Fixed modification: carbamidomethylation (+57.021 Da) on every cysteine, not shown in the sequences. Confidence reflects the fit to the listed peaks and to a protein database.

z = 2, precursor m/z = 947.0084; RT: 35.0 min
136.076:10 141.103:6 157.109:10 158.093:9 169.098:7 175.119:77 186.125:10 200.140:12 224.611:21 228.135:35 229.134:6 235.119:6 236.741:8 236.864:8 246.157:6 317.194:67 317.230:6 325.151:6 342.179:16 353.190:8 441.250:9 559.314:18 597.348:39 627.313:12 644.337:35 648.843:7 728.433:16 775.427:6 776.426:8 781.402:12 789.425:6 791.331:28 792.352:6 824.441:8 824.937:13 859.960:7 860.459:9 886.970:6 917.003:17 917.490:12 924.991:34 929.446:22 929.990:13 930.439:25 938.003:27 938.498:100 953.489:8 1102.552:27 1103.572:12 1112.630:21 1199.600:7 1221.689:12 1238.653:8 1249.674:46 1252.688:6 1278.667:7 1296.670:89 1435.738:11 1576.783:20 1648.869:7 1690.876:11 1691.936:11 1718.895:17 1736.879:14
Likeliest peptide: NLNVRPVFTAHPTEAAR
Estimated confidence: 99%
Alternatives: nothing close
Error: +0.3 ppm
Backbone bonds with an ion: 11 of 16
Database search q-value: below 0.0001
Neutral mass: 1892.002 Da
Order not shown by the fragments: N1-L2, V7-F8, T9-A10, P12-E14
Fragment matches: 175.12 = y1; 246.16 = y2; 317.19 = y3; 644.34 = y6; 781.40 = y7; 953.49 = y9; 1199.60 = y11; 1296.67 = y12; 648.84 = y12^2; 776.43 = y14^2; 228.14 = b2; 342.18 = b3; 441.25 = b4; 597.35 = b5; 1112.63 = b10; 1249.67 = b11; 824.44 = b15^2; 1718.90 = b16; 859.96 = b16^2; 157.11 = y1-18; 158.09 = y1-17; 627.31 = y6-17; 1278.67 = y12-18; 1435.74 = y13-17; 1648.87 = y15-17; 824.94 = y15-17^2; 325.15 = b3-17; 200.14 = a2; 1221.69 = a11; 938.00 = p-18^2; 938.50 = p-17^2; 235.12 = HP internal; 860.46 = b16^2 isotope

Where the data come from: organism=Streptomyces peucetius subsp. caesius. The sample was digested using trypsin. Setup: Q Exactive HF, HCD.